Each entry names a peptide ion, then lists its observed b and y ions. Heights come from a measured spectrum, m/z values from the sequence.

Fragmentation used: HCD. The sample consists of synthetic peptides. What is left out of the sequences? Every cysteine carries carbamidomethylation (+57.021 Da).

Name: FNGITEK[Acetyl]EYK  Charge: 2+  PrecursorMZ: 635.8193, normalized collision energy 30
147.113	0.10 = y1
262.119	0.30 = b2
310.176	0.11 = y2
319.140	0.37 = b3
420.211	0.04 = y6++
432.224	0.02 = b4
439.219	0.06 = y3
609.324	0.15 = y4
738.367	0.14 = y5
839.415	1.00 = y6
952.499	0.11 = y7
1009.520	0.58 = y8
1123.563	0.12 = y9

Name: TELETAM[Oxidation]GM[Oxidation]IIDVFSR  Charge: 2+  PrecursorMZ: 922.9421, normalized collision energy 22
175.119	0.12 = y1
231.098	0.33 = b2
262.151	0.43 = y2
344.182	0.31 = b3
409.219	1.00 = y3
473.224	0.38 = b4
508.288	0.28 = y4
574.272	0.19 = b5
600.791	0.03 = y10++
623.315	0.76 = y5
636.310	0.03 = y11++
645.309	0.22 = b6
686.834	0.22 = y12++
736.399	0.39 = y6
751.355	0.28 = y13++
792.344	0.26 = b7
807.897	0.74 = y14++
849.483	0.20 = y7
872.418	0.04 = y15++
1053.540	0.63 = y9
1109.485	0.21 = b10
1200.575	0.55 = y10
1222.569	0.30 = b11
1271.612	0.45 = y11
1337.596	0.12 = b12
1372.660	0.58 = y12
1436.665	0.30 = b13
1501.703	0.16 = y13
1583.733	0.10 = b14
1614.787	0.03 = y14
1670.765	0.03 = b15

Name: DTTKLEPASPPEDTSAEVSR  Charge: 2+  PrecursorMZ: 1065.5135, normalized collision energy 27
446.225	0.10 = b4
559.309	0.28 = b5
688.351	0.90 = b6
749.379	0.17 = y7
856.441	0.07 = b8
906.952	0.07 = y17++
943.473	0.31 = b9
957.476	0.07 = y18++
1008.000	0.14 = y19++
1187.554	0.59 = y11
1274.586	0.14 = y12
1381.648	0.03 = b13
1442.676	1.00 = y14
1571.718	0.21 = y15
1684.802	0.10 = y16

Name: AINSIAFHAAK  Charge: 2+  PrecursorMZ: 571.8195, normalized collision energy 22
147.113	0.05 = y1
185.128	0.34 = b2
218.150	0.06 = y2
289.187	0.09 = y3
299.171	0.19 = b3
386.203	0.20 = b4
426.246	0.10 = y4
479.759	1.00 = y9++
499.287	0.13 = b5
536.301	0.12 = y10++
570.325	0.04 = b6
573.314	0.22 = y5
644.352	0.88 = y6
757.436	0.25 = y7
844.468	0.36 = y8
854.452	0.09 = b8
925.489	0.08 = b9
958.510	0.79 = y9
996.526	0.08 = b10

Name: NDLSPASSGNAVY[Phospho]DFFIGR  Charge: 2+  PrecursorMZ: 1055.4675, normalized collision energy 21
175.119	0.02 = y1
230.077	0.03 = b2
232.140	0.24 = y2
343.161	0.12 = b3
345.224	0.08 = y3
430.193	0.27 = b4
492.293	0.09 = y4
598.283	0.07 = b6
639.361	0.03 = y5
685.315	0.06 = b7
754.388	0.06 = y6
772.347	0.06 = b8
840.875	1.00 = y15++
884.391	0.34 = y16++
940.933	0.07 = y17++
943.412	0.03 = b10
997.418	0.16 = y7
998.446	0.08 = y18++
1014.449	0.03 = b11
1096.486	0.10 = y8
1113.517	0.06 = b12
1167.523	0.07 = y9
1338.588	0.09 = y11
1425.620	0.08 = y12
1512.652	0.08 = y13
1680.742	0.15 = y15
1878.795	0.02 = b17

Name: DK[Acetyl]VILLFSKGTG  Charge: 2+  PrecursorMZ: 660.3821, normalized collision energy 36
177.087	0.02 = y2
286.140	1.00 = b2
362.203	0.21 = y4
385.208	0.56 = b3
449.235	0.22 = y5
498.292	0.10 = b4
596.304	0.16 = y6
611.376	0.04 = b5
709.388	0.12 = y7
822.472	0.09 = y8
935.556	0.08 = y9
1034.625	0.04 = y10

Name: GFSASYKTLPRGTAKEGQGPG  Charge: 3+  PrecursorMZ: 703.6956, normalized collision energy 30
173.092	0.47 = y2
205.097	0.40 = b2
230.114	0.40 = y3
292.129	0.33 = b3
363.166	0.07 = b4
577.799	0.13 = y12++
604.825	0.07 = b11++
634.341	0.13 = y13++
684.865	0.60 = y14++
748.913	0.47 = y15++
830.444	0.53 = y16++
873.960	0.93 = y17++
876.457	0.07 = b17++
909.479	0.47 = y18++
940.487	0.33 = b18++
952.995	1.00 = y19++
968.997	0.27 = b19++
1154.591	0.07 = y12

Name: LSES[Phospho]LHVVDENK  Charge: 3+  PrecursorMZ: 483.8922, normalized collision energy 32
147.113	0.57 = y1
201.123	0.12 = b2
261.156	0.71 = y2
374.157	0.06 = b6++
390.198	0.36 = y3
420.714	0.65 = y7++
477.256	0.16 = y8++
505.225	0.47 = y4
604.294	1.00 = y5
668.793	0.05 = y11++
703.362	0.83 = y6
840.421	0.58 = y7
953.505	0.07 = y8
1120.503	0.05 = y9

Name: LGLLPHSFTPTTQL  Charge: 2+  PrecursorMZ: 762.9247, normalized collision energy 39
132.102	0.29 = y1
171.113	0.59 = b2
260.160	0.27 = y2
284.197	1.00 = b3
361.208	0.11 = y3
397.281	0.04 = b4
559.309	0.15 = y5
631.393	0.15 = b6
660.356	0.03 = y6
718.425	0.13 = b7
865.493	0.25 = b8
966.541	0.52 = b9
1128.568	0.04 = y10
1164.641	0.04 = b11

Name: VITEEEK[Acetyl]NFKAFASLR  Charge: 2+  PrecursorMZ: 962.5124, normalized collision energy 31
175.119	0.23 = y1
213.160	0.37 = b2
288.203	0.04 = y2
314.207	0.16 = b3
375.235	0.20 = y3
443.250	0.08 = b4
446.272	0.29 = y4
572.293	0.04 = b5
593.341	0.40 = y5
612.348	0.21 = y10++
664.378	0.69 = y6
676.870	0.15 = y11++
701.335	0.05 = b6
741.391	0.27 = y12++
792.473	0.51 = y7
805.912	0.27 = y13++
856.436	1.00 = y14++
871.441	0.09 = b7
912.978	0.24 = y15++
939.541	0.49 = y8
1053.584	0.77 = y9
1132.552	0.05 = b9
1223.690	0.47 = y10
1331.684	0.05 = b11
1352.732	0.42 = y11
1481.775	0.32 = y12
1610.817	0.13 = y13
1711.865	0.32 = y14

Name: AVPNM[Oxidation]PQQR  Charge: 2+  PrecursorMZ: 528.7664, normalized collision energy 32
171.113	0.06 = b2
175.119	0.02 = y1
303.178	0.02 = y2
395.187	0.04 = y6++
443.714	1.00 = y7++
493.248	0.02 = y8++
528.289	0.24 = y4
675.324	0.10 = y5
789.367	0.10 = y6
886.420	0.19 = y7

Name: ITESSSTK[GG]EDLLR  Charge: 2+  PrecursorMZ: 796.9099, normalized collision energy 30
175.119	0.27 = y1
215.139	0.49 = b2
288.203	0.16 = y2
344.182	0.12 = b3
401.287	0.36 = y3
431.214	0.11 = b4
494.775	0.06 = y7++
516.314	0.29 = y4
538.291	0.15 = y8++
581.807	0.14 = y9++
605.278	0.04 = b6
625.323	0.44 = y10++
645.357	0.48 = y5
689.844	0.48 = y11++
740.368	0.96 = y12++
887.495	0.48 = y6
948.463	0.06 = b8
988.542	0.64 = y7
1075.574	0.84 = y8
1162.606	0.83 = y9
1192.533	0.04 = b10
1249.638	1.00 = y10
1378.681	0.64 = y11
1479.729	0.12 = y12

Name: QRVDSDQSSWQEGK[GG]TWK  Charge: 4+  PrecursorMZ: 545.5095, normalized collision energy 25
147.113	0.28 = y1
250.135	0.08 = b4++
293.651	0.05 = b5++
333.192	0.11 = y2
351.164	0.49 = b6++
367.203	0.14 = y5++
415.194	0.41 = b7++
434.240	0.22 = y3
458.710	0.16 = b8++
495.754	0.20 = y7++
499.262	0.17 = b4
502.226	0.06 = b9++
586.294	0.25 = b5
588.793	0.51 = y8++
632.309	0.57 = y9++
675.826	1.00 = y10++
701.321	0.74 = b6
733.399	0.67 = y5
739.855	0.20 = y11++
829.380	0.19 = b7
862.442	0.75 = y6
916.412	0.08 = b8
990.500	0.30 = y7
1003.444	0.07 = b9